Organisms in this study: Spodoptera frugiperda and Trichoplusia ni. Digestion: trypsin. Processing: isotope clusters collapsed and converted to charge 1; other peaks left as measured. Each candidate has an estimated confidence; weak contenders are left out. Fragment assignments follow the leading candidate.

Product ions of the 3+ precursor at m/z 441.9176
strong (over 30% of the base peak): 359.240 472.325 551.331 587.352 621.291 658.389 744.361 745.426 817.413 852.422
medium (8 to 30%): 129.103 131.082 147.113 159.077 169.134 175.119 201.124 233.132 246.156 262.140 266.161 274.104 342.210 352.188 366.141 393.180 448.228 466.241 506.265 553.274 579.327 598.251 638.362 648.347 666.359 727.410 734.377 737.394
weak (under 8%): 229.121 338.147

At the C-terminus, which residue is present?
Residue: arginine (R).

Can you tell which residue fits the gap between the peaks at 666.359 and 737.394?
The gap amounts to 71.035; the matching residue is alanine (A) at residue mass 71.037.

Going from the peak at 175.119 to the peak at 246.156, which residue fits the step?
The interval measures 71.037 and matches alanine (A), residue mass 71.037.

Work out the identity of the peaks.
175.12,y1
246.16,y2
359.24,y3
472.33,y4
587.35,y5
658.39,y6
745.43,y7
266.16,b2
466.24,b4
579.33,b5
666.36,b6
737.39,b7
852.42,b8
342.21,y3-NH3
727.41,y7-H2O
448.23,b4-H2O
648.35,b6-H2O
551.33,a5
638.36,a6
131.08,SA-CO internal
159.08,SA internal
201.12,IS internal
229.12,DI internal
274.10,SAD internal
338.15,HEA internal

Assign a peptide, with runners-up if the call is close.
1. KHEAISADILAR 0.99